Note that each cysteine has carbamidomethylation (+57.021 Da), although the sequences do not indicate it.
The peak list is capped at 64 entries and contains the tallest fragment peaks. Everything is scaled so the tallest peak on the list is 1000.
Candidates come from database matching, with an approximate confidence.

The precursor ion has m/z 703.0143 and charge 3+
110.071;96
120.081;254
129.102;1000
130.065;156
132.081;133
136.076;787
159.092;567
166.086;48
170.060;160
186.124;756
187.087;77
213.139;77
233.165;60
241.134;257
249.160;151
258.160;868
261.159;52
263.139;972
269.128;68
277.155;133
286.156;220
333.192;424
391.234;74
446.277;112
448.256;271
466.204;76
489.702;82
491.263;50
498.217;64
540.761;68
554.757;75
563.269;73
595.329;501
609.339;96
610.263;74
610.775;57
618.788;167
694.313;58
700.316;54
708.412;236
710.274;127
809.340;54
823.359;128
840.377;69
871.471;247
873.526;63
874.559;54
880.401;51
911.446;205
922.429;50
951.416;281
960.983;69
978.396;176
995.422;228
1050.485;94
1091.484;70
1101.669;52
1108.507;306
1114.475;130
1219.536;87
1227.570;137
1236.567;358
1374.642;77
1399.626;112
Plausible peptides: {"WVGAEHAEDLQYLFGKPF": 0.99}
PTMs: none
Explained intensity: 68%
Bond coverage: 12 of 17
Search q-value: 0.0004
Measured neutral mass: 2106.021 Da
Cleavage: one end was not made by the enzyme
Stretches of unproven order: G3-E8
Ion assignments:
166.086 y1
263.139 y2
391.234 y3
448.256 y4
595.329 y5
708.412 y6
871.471 y7
911.446 y16++
960.983 y17++
286.156 b2
880.401 b8
995.422 b9
498.217 b9++
1108.507 b10
554.757 b10++
1236.567 b11
618.788 b11++
1399.626 b12
700.316 b12++
1219.536 b11-NH3
258.160 a2
186.124 int. GK
233.165 int. LF-CO
249.160 int. YL-CO
261.159 int. LF
277.155 int. YL
333.192 int. FGK
446.277 int. LFGK
110.071 imm H
120.081 imm F
136.076 imm Y
159.092 imm W

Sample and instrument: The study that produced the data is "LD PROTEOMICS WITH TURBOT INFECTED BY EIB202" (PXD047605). Species: Scophthalmus maximus. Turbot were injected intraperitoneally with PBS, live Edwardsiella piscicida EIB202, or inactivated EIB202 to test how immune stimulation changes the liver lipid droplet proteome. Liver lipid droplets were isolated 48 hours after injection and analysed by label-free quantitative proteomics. Recorded for this sample: material: liver lipid droplets; time: 48 hours post-injection; treatment: PBS injection (control). The proteins had been digested by trypsin. Instrument: Q Exactive HF (fragmentation by HCD).